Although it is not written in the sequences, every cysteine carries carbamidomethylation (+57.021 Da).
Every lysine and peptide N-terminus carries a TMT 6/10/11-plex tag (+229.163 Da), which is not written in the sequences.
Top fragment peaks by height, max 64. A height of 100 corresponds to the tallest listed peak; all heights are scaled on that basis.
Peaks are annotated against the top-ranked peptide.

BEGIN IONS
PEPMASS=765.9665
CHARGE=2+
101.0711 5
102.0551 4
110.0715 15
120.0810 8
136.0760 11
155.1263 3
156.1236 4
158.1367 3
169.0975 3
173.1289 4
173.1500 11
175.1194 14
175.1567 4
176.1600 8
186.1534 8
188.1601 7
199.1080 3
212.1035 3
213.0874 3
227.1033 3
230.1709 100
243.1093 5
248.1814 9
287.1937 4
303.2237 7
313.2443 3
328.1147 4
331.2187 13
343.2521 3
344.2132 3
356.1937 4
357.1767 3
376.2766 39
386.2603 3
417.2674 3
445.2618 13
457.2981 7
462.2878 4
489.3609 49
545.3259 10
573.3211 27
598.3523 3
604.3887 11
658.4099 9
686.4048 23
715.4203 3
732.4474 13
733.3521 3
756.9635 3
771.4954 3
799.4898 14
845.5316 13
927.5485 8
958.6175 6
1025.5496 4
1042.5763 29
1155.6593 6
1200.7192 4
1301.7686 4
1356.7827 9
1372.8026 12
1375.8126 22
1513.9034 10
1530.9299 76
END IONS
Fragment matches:
immonium Q	101.0711
whole tag	230.1709
int. NQ	243.1093
a1	303.2237
b1	331.2187
int. NQL	356.1937
int. LQD	357.1767
y1	376.2766
a2	417.2674
b2	445.2618
y2	489.3609
a3	545.3259
b3	573.3211
y3	604.3887
a4	658.4099
b4	686.4048
y4-17	715.4203
y4	732.4474
parent-18^2	756.9635
a5	771.4954
b5	799.4898
y5	845.5316
b6	927.5485
y6	958.6175
b7-17	1025.5496
b7	1042.5763
b8	1155.6593
y8	1200.7192
parent	1530.9299
Candidate sequences:
1) TNQLLQDIK (0.99)
Modifications: only the fixed ones
Elemental formula: C62[13C]8H121N15[15N]2O20
Monoisotopic mass: 1529.9183 Da
Protein's organism: Homo sapiens
Stretches of unproven order: none

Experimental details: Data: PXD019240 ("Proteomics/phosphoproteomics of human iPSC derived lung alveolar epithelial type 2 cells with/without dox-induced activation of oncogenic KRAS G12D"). organism=Homo sapiens. The sample: strain: iPSC line with NKX2-1 GFP and SFTPC tdTomato reporters; material: iPSC-derived alveolar epithelial type 2 cells; genotype: doxycycline-inducible KRAS G12D in AAVS1; extract: whole proteome; tmt mix: doxycycline vs vehicle. The peptides result from digestion with trypsin. Tandem mass spectra were obtained on Q Exactive HF-X. Fragment peaks have been charge-reduced to 1+ wherever their charge could be determined.